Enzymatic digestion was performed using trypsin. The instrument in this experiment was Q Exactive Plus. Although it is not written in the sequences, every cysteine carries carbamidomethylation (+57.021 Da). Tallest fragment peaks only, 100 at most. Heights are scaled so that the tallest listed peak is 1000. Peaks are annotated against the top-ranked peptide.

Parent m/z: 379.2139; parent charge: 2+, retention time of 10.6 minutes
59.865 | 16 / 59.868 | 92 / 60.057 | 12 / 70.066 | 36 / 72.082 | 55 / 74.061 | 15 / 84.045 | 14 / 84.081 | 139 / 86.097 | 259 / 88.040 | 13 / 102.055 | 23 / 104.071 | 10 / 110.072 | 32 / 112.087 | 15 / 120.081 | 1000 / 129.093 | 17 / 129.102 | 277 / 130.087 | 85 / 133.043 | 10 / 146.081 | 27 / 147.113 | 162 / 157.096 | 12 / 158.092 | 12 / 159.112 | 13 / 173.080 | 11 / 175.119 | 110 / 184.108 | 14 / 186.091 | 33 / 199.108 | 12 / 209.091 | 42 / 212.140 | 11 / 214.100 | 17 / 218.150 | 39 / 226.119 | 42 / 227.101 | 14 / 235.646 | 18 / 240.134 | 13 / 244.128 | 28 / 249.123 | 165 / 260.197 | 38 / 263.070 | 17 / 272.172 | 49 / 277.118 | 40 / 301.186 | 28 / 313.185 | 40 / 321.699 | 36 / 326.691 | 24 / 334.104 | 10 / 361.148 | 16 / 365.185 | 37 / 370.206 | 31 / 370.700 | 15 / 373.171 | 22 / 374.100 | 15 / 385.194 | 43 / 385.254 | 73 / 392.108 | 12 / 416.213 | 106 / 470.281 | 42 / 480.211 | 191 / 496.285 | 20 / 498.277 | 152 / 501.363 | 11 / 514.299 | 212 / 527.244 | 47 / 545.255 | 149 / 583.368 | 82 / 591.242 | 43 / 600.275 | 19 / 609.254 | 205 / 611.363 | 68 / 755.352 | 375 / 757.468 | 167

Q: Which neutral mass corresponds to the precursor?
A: In daltons, 756.413, from (m/z − 1.00728) × 2.

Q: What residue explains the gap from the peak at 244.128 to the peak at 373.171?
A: The separation is 129.043, consistent with glutamate (E) at residue mass 129.043.

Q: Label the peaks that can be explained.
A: y1 +R at 175.119, y2 +P at 272.172, y3 +I at 385.254, y4 +E at 514.299, b3 +SGV at 244.128, b4 +E at 373.171, y1-NH3 at 158.092, y4-H2O at 496.285, y6-H2O++ at 326.691, b3-H2O at 226.119, p-H2O++ at 370.206, p-NH3++ at 370.700, imm(P) at 70.066, imm(V) at 72.082, imm(E-H2O) at 84.045, imm(L/I) at 86.097, imm(E) at 102.055, imm(R-NH3) at 112.087

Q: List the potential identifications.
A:
  SGVEIPR (90%)

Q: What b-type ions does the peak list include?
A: b3 and b4.

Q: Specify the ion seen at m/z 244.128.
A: The ion b3 gives the peak at m/z 244.128; it corresponds to the first 3 residues (SGV), charge 1+.

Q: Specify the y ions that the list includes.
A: y1, y2, y3 and y4.

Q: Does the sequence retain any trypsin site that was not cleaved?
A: It has none.